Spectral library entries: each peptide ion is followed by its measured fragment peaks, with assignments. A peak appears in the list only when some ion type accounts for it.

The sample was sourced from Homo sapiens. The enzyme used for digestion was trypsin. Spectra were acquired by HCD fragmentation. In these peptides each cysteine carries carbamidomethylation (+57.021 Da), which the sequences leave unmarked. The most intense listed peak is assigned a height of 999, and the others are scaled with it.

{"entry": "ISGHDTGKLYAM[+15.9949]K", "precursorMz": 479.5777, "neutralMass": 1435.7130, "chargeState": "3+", "data": [[110.072, 299, "imm H"], [129.102, 999, "y1-H2O"], [130.087, 92, "y1-NH3"], [136.076, 122, "imm Y"], [147.113, 228, "y1"], [173.128, 221, "a2"], [201.123, 162, "b2"], [282.121, 105, "int(SGH)"], [301.187, 45, "y3-CH4SO"], [365.187, 134, "y3"], [397.149, 111, "int(SGHD)"], [398.703, 80, "b8++"], [441.885, 262, "y12+++"], [464.253, 181, "y8++"], [521.765, 75, "y9++"], [528.249, 214, "y4"], [558.297, 86, "y10-CH4SO++"], [577.333, 43, "y5-CH4SO"], [586.810, 130, "y11-CH4SO++"], [590.291, 164, "y10++"], [618.804, 253, "y11++"], [630.322, 567, "y12-CH4SO++"], [641.333, 43, "y5"], [653.322, 105, "y12-H2O++"], [662.323, 863, "y12++"], [796.403, 49, "b8"], [809.419, 100, "y7-NH3"], [927.497, 44, "y8"], [1042.532, 94, "y9"]]}
Estimated probability: 0.99

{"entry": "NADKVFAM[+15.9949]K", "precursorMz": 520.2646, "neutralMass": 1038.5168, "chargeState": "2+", "data": [[129.102, 893, "y1-H2O"], [130.087, 263, "y1-NH3"], [147.113, 423, "y1"], [158.092, 671, "a2"], [169.061, 120, "b2-NH3"], [186.088, 491, "b2"], [230.149, 121, "y2-CH4SO"], [294.149, 189, "y2"], [301.113, 142, "b3"], [365.186, 215, "y3"], [412.182, 148, "b4-NH3"], [427.727, 263, "y7++"], [431.243, 220, "y8-CH4SO++"], [448.255, 222, "y4-CH4SO"], [454.732, 126, "y8-NH3++"], [463.243, 265, "y8++"], [488.268, 999, "precursor-CH4SO++"], [511.753, 510, "precursor-NH3++"], [512.255, 581, "y4"], [528.275, 122, "b5"], [547.327, 178, "y5-CH4SO"], [611.322, 350, "y5"], [739.415, 203, "y6"], [746.375, 178, "b7"], [790.444, 308, "y7-CH4SO"], [854.445, 352, "y7"]]}
Estimated probability: 0.99

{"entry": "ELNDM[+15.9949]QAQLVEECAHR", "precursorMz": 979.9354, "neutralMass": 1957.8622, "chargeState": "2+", "data": [[175.119, 237, "y1"], [543.241, 167, "y4"], [672.281, 153, "y5"], [744.333, 137, "y12++"], [801.328, 999, "y6"], [858.877, 348, "y14++"], [900.398, 570, "y7"], [970.940, 795, "precursor-H2O++"], [1013.489, 425, "y8"], [1141.540, 510, "y9"], [1212.577, 529, "y10"], [1340.638, 175, "y11"]]}
Estimated probability: 0.99

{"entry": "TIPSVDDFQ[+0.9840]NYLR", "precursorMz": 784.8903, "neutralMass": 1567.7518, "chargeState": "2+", "data": [[120.081, 59, "imm F"], [136.076, 96, "imm Y"], [157.098, 122, "int(PS-CO)"], [167.083, 106, "int(PS-H2O)"], [175.120, 107, "y1"], [185.093, 209, "int(PS)"], [187.109, 16, "int(SV)"], [187.145, 464, "a2"], [215.140, 128, "b2"], [249.162, 75, "int(YL-CO)"], [266.152, 122, "int(PSV-H2O)"], [277.155, 68, "int(YL)"], [284.162, 48, "int(PSV)"], [288.205, 45, "y2"], [399.190, 137, "int(PSVD)"], [451.267, 21, "y3"], [514.217, 125, "int(PSVDD)"], [565.316, 99, "y4"], [668.818, 49, "y11-H2O++"], [677.332, 209, "y5-NH3"], [677.823, 999, "y11++"], [694.359, 155, "y5"], [841.428, 200, "y6"], [956.456, 178, "y7"], [1071.485, 375, "y8"], [1170.554, 221, "y9"], [1257.583, 250, "y10"], [1354.640, 329, "y11"]]}
Estimated probability: 0.90
Other contenders: TIPSVDDFQN[+0.9840]YLR (prob. 0.10)